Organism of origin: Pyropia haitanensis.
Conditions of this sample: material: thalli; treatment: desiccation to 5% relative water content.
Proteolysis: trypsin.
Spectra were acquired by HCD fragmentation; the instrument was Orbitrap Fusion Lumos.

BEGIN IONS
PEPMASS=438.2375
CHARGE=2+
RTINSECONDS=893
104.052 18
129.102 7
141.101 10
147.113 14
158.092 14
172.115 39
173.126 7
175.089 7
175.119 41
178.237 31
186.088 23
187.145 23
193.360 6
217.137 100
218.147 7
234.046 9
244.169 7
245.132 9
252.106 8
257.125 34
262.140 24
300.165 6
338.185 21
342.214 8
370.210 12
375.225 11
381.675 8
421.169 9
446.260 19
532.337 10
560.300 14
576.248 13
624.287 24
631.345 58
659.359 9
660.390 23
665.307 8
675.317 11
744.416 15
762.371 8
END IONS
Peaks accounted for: 147.113 [y1]; 262.140 [y2]; 375.225 [y3]; 446.260 [y4]; 560.300 [y5]; 631.345 [y6]; 744.416 [y7]; 245.132 [b2]; 129.102 [y1-H2O]; 217.137 [a2]; 257.125 [int(ANA)]; 370.210 [int(IANA)]; 104.052 [immonium M]
Suggested sequence: MIANAIDK (0.99)
Elemental formula: C37H66N10O12S
Matched intensity: 46%
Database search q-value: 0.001
From protein: Chaperonin GroEL, chloroplastic (groEL, M9PR05)
Neutral mass: 874.460 Da